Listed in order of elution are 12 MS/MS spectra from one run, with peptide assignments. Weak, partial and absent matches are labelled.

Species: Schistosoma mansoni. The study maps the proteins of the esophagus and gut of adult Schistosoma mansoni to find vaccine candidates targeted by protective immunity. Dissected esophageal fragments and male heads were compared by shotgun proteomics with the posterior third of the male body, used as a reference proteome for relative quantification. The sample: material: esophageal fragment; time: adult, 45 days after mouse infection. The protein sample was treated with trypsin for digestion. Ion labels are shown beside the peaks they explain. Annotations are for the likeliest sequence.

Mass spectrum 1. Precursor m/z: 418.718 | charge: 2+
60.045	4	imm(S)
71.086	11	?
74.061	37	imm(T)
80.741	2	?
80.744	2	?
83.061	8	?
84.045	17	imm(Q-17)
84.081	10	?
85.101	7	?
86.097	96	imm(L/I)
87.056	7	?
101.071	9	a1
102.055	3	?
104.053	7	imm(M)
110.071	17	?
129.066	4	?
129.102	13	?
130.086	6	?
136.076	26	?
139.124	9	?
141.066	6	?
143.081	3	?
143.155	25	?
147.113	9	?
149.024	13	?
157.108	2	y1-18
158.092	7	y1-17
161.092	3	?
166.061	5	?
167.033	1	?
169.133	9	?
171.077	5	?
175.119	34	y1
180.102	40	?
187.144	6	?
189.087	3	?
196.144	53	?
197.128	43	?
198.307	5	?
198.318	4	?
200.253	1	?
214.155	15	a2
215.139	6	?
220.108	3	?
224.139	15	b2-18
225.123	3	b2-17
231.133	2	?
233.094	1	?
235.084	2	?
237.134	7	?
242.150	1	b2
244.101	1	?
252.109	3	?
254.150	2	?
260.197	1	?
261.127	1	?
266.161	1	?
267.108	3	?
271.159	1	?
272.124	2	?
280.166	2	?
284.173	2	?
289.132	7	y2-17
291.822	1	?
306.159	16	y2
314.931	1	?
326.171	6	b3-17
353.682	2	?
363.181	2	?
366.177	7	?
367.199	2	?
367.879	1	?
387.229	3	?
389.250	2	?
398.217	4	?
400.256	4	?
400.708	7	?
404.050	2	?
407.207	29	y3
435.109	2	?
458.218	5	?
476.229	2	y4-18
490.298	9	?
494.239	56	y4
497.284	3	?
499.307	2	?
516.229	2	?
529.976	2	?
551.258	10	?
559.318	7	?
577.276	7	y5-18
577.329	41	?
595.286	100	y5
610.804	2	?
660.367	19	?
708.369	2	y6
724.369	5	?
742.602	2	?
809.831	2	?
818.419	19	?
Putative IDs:
1. QLTSTMR (confidence 0.99)
Matched intensity: 45%
Organism: Schistosoma mansoni
Probably co-isolated: IM(+15.99)STTLR (2+), giving b2 261.127, y3 389.250, y4 490.298, y5 577.329, y6 724.369

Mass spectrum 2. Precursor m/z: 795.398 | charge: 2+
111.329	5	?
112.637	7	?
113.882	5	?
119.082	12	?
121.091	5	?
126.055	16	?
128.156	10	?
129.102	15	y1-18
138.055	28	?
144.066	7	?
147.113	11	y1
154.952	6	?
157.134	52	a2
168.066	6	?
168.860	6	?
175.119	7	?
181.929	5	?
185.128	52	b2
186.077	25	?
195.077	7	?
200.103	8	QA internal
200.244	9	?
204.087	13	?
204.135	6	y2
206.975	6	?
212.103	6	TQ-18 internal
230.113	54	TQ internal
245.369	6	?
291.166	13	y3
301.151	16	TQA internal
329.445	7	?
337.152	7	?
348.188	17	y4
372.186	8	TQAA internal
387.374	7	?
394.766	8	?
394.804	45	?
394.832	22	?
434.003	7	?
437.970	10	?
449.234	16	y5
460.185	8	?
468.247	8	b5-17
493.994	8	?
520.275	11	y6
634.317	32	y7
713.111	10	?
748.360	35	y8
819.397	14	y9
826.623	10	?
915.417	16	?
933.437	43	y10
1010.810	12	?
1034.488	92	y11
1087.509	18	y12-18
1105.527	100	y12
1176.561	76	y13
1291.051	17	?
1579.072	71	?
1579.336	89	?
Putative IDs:
1. AITQAATNANNATGSGK (confidence 0.99)
Matched intensity: 56%
Organism: Schistosoma mansoni

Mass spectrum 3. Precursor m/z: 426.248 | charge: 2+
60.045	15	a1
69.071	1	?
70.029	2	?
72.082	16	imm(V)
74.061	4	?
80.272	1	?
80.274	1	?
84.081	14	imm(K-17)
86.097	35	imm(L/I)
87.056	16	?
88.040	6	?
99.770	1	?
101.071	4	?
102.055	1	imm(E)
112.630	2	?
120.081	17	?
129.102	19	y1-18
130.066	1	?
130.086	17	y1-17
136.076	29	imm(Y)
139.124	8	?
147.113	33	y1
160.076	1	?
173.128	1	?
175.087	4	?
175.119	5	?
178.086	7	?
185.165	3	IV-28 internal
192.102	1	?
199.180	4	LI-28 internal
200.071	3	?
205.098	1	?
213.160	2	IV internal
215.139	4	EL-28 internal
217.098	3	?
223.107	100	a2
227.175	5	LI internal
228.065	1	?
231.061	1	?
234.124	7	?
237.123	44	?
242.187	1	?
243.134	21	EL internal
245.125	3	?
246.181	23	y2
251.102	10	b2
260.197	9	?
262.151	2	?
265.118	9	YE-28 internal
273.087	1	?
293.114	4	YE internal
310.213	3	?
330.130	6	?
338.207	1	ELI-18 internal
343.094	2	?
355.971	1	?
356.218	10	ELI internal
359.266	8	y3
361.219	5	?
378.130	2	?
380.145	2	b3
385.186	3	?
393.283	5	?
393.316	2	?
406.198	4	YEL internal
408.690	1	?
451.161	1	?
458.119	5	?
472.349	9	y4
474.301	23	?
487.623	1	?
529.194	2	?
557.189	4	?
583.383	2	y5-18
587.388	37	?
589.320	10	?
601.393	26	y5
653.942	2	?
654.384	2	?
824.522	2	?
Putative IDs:
1. SYELIVK (confidence 0.99)
Matched intensity: 61%
Organism: Schistosoma mansoni

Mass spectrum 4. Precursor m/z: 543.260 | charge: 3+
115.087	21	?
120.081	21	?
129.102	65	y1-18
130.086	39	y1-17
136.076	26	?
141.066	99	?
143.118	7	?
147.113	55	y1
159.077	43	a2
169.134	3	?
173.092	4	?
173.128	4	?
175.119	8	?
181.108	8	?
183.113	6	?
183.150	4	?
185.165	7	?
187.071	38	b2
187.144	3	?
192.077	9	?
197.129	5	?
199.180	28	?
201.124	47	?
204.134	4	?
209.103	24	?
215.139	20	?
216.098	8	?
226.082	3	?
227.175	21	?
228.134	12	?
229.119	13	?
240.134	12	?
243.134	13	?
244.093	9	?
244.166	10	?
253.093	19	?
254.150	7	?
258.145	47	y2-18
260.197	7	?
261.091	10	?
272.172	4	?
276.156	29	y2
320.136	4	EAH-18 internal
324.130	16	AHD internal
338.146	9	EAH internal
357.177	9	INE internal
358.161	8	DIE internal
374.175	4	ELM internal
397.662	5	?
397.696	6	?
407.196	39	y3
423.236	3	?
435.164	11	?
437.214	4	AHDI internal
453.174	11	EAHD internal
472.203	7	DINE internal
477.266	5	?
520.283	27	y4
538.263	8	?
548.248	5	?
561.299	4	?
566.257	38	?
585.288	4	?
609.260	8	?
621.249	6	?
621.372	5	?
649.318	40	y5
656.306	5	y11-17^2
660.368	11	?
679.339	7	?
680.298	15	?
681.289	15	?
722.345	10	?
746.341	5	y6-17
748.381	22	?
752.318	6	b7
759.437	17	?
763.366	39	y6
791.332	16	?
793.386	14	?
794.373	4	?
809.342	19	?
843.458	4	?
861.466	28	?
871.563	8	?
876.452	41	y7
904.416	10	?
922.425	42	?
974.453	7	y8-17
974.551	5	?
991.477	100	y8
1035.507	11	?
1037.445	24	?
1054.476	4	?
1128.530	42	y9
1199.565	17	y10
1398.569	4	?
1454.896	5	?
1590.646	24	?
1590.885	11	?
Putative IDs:
1. ADIEAHDINELMEK (confidence 0.99)
Matched intensity: 44%
Organism: Schistosoma mansoni

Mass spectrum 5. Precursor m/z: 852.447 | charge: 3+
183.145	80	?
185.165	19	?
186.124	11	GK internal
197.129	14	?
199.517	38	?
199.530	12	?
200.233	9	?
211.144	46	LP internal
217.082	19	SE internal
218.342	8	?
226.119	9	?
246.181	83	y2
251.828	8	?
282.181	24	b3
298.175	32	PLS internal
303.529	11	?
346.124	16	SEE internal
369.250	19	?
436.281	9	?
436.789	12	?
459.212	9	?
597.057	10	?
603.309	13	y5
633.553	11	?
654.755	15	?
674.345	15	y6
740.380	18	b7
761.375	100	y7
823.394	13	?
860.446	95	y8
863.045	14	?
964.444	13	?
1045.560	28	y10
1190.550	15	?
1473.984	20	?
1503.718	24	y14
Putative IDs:
1. ALPLSEELAKDIDDGKVSANQDVK (confidence 0.90)
Matched intensity: 59%
Organism: Schistosoma mansoni

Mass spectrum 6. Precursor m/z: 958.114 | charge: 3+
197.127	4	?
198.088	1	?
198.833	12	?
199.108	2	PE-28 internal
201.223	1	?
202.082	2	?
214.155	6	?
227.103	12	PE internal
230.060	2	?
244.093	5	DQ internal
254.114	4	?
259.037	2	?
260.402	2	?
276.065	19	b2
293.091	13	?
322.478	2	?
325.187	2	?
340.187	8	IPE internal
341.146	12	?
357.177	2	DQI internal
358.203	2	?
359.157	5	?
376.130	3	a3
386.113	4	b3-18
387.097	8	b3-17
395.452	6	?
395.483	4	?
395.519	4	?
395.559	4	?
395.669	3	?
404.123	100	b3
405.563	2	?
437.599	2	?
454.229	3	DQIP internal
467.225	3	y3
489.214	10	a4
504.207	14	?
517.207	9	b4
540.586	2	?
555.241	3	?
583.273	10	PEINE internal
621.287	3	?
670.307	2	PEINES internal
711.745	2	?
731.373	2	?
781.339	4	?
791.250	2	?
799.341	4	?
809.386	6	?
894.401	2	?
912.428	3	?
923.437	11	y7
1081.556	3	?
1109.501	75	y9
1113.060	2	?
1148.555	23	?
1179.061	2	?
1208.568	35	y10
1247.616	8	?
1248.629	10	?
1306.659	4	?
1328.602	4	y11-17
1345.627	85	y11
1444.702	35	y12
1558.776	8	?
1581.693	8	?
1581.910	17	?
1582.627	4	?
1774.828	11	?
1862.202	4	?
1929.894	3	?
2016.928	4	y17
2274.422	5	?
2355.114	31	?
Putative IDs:
1. C(+57.02)DQIPEINESELVHVGENGWVYER (confidence 0.90)
Matched intensity: 61%
Organism: Schistosoma mansoni

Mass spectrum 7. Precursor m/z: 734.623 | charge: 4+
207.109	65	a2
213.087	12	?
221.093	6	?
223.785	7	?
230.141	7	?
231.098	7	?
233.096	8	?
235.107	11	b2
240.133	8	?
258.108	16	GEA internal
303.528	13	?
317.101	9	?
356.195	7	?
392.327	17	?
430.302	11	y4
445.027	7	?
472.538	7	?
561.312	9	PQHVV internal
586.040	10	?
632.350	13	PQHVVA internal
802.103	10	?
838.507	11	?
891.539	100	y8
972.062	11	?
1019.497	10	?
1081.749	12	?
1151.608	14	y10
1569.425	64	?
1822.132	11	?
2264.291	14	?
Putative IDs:
1. AYGEAIKEIDYETVTTMEPQHVVAIK (confidence 0.60)

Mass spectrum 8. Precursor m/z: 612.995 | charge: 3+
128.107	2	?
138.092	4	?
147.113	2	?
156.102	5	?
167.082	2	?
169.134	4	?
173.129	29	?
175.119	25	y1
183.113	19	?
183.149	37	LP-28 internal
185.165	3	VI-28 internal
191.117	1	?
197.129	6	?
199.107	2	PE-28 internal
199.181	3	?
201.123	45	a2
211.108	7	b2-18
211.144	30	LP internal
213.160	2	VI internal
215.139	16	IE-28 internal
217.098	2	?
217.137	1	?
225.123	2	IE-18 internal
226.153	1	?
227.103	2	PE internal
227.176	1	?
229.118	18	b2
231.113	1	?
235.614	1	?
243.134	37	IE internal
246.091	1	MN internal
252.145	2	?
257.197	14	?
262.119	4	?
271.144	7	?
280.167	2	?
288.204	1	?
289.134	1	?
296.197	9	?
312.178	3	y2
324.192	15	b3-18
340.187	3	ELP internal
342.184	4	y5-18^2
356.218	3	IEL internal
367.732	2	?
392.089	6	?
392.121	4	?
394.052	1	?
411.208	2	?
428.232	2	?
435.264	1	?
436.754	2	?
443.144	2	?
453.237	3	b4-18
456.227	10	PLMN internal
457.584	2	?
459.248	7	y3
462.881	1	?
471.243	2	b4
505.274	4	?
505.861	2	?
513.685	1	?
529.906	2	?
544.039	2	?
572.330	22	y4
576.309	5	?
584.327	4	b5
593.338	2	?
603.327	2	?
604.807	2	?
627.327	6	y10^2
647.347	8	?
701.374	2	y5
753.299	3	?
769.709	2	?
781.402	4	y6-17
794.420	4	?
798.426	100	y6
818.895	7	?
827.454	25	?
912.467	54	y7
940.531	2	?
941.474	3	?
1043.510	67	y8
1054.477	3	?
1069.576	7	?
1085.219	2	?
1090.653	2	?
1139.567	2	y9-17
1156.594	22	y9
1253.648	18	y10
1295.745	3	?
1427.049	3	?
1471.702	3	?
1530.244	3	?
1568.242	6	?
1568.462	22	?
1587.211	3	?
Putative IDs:
1. EVIELPLMNPELFHR (confidence 0.99)
Matched intensity: 67%

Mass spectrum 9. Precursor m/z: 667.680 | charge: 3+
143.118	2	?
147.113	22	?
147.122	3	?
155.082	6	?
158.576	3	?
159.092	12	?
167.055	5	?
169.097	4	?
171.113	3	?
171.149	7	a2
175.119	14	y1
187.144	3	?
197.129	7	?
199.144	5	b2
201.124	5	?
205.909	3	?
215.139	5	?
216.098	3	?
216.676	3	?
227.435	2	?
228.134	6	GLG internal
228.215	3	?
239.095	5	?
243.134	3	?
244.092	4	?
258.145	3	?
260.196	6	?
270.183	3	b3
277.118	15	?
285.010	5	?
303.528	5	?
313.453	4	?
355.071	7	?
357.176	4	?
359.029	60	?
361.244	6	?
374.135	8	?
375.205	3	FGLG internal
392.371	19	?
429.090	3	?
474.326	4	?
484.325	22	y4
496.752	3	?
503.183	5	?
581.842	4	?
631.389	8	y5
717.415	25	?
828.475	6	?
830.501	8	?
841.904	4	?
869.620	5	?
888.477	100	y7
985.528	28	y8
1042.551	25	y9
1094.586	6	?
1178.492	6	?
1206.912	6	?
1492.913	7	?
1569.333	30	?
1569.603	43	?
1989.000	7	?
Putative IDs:
1. VVAENEFGLGPPC(+57.02)FPVLR (confidence 0.90)
Matched intensity: 35%
Organism: Schistosoma mansoni

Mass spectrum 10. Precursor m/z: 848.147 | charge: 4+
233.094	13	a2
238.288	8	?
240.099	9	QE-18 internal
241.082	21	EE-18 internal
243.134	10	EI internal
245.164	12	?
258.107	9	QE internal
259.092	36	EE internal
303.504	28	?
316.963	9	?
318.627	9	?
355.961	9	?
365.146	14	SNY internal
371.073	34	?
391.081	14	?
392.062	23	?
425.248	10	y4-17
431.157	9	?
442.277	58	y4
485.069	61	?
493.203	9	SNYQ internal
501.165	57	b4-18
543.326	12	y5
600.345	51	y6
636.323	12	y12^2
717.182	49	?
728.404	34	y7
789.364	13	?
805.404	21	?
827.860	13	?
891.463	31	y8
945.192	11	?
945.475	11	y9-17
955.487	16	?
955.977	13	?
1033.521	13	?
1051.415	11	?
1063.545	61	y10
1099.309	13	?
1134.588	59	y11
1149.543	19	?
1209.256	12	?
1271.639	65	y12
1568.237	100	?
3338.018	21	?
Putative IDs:
1. EMEEIESNYQEVVFDYLHATAYQGTPLGR (confidence 0.90)
Matched intensity: 52%
Organism: Schistosoma mansoni

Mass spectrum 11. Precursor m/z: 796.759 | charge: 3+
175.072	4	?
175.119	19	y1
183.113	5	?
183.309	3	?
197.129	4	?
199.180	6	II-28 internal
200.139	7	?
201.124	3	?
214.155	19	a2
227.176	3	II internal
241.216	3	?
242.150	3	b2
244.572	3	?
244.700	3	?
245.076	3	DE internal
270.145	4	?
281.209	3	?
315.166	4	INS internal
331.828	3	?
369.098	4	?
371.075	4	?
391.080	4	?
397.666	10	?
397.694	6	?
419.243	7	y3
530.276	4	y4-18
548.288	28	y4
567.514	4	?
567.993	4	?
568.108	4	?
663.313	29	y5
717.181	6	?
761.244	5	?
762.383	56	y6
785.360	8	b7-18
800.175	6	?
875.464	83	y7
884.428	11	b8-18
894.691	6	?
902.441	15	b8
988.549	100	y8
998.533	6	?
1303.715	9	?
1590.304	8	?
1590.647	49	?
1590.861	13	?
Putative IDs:
1. QIINSC(+57.02)SVIASNILLVDEIMR (confidence 0.90)
Matched intensity: 67%
Organism: Schistosoma mansoni

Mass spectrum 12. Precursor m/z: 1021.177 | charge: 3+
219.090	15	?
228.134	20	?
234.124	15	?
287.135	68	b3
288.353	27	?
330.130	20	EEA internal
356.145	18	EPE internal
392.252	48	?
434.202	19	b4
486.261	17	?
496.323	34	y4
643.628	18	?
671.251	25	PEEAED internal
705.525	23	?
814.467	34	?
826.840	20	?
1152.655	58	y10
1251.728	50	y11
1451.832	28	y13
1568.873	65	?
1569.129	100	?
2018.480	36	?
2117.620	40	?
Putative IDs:
1. TANFLYTEPEEAEDTVVNLANMLHLVK (confidence 0.60)